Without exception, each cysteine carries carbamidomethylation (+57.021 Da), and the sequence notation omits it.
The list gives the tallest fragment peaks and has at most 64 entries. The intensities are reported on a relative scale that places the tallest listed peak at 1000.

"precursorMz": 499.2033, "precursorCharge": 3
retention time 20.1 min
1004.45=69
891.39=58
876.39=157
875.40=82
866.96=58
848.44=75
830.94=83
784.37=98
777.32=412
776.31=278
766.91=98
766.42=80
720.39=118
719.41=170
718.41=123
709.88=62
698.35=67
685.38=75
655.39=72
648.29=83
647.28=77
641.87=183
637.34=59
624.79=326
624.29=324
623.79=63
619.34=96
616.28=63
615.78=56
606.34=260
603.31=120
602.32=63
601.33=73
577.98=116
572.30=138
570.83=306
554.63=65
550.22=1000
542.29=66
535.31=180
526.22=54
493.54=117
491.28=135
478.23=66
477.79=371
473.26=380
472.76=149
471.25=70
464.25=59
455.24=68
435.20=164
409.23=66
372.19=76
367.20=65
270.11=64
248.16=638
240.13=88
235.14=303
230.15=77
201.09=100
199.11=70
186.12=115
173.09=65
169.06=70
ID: QGDGSCQCHVGYK (probable)
Formula: C59H90N20O22S2
Calculated monoisotopic mass: 1494.5980 Da
Mass error: -6.6 ppm
Cleavages seen: 3 of 12
Measured neutral mass: 1494.588 Da
Residues whose order the peaks leave open: Q1-S5, C6-C8, H9-V10, G11-K13
Explained peaks:
ion	m/z
b(2)-NH3	169.06
y(3)	367.20
y(8)²⁺	526.22
y(5)	603.31
Probable co-eluting peptide: RYDDPEVQKDTK (3+), giving y(2) 248.16, b(3) 435.20, y(4) 491.28, b(4) 550.22, y(5) 619.34, b(5) 647.28, y(6) 718.41

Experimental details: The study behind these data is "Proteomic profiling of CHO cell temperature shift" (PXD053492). Sample: Cricetulus griseus. The sample: strain: CHO-K1 (monoclonal antibody producing); material: cells; medium: SFM-II; treatment: temperature shift to 31 °C. Protein digestion was performed with trypsin. The mass spectrometer used was Orbitrap Eclipse, with HCD as the fragmentation method.